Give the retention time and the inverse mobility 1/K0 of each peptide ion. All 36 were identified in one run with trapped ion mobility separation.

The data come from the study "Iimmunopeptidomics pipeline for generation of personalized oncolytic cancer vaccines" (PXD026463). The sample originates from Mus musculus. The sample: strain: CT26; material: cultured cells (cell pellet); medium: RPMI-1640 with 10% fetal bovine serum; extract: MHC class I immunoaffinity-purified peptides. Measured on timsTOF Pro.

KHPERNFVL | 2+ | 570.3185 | 10.4 min | 0.915
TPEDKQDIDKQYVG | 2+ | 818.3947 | 11.8 min | 1.088
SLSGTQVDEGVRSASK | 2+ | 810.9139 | 11.4 min | 1.139
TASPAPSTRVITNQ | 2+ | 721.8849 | 13.2 min | 1.017
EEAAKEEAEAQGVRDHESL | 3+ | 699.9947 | 12.4 min | 0.991
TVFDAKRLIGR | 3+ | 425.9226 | 16.3 min | 0.758
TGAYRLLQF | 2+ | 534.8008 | 22.9 min | 0.858
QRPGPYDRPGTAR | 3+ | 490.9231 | 9.3 min | 0.825
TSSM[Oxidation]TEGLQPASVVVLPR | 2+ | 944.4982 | 21.9 min | 1.158
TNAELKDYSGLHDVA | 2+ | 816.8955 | 15.7 min | 1.102
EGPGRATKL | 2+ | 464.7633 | 3.0 min | 0.821
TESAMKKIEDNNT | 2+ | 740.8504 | 9.9 min | 1.046
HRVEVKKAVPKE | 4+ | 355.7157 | 0.0 min | 0.727
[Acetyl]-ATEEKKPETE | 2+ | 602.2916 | 9.1 min | 0.919
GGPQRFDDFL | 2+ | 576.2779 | 21.8 min | 0.887
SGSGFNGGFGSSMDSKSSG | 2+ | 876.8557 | 15.3 min | 1.096
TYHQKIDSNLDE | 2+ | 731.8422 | 10.9 min | 1.033
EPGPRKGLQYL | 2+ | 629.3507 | 14.0 min | 0.970
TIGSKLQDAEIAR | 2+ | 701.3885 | 13.6 min | 1.056
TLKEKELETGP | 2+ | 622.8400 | 10.8 min | 0.969
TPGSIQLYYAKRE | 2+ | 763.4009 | 15.0 min | 1.090
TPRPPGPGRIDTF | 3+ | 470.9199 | 15.4 min | 0.807
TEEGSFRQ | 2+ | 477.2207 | 4.2 min | 0.797
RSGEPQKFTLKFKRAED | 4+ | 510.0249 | 10.4 min | 0.901
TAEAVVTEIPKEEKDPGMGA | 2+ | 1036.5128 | 17.5 min | 1.269
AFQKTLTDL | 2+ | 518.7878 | 18.1 min | 0.886
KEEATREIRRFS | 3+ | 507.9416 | 9.4 min | 0.783
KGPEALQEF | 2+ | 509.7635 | 16.6 min | 0.849
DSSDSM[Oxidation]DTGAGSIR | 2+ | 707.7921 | 10.3 min | 0.986
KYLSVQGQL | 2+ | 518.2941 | 16.3 min | 0.881
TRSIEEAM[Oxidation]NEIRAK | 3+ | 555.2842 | 11.1 min | 0.886
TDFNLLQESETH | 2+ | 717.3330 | 21.1 min | 1.016
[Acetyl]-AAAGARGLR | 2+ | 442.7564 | 10.1 min | 0.849
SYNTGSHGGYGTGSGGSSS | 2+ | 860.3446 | 9.5 min | 1.063
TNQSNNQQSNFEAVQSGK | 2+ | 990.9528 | 11.3 min | 1.176
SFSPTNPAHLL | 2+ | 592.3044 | 21.1 min | 0.920